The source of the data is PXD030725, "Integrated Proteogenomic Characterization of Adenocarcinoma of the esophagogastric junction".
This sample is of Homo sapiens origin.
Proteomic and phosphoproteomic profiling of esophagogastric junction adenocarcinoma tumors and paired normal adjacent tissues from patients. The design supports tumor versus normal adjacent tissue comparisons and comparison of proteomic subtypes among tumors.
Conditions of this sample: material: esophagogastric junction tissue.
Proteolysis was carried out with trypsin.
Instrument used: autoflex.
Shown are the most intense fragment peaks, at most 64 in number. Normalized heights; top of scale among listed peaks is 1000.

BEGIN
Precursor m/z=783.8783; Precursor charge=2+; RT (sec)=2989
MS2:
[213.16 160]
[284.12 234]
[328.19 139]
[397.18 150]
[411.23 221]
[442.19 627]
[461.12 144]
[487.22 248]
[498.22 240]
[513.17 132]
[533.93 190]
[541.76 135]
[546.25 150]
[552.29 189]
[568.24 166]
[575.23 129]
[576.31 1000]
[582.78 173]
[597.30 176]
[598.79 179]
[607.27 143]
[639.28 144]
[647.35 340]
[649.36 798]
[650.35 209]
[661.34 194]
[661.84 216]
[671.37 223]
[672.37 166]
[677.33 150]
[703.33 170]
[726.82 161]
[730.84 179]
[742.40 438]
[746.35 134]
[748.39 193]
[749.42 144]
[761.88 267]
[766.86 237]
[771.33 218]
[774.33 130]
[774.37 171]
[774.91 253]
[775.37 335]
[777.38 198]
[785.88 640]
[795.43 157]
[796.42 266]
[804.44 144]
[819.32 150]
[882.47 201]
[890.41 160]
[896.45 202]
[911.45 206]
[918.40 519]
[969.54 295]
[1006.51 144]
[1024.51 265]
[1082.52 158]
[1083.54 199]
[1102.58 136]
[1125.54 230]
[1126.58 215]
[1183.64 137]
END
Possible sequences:
- (+26)-VGSGDTNNFPYLEK [40%]
Fragment annotation:
y4	552.29
y5	649.36
y6	796.42
y8	1024.51
y9	1125.54
b5	442.19
b8	771.33
b9	918.40
y8-H2O	1006.51
b7-H2O	639.28
p-NH3(2+)	775.37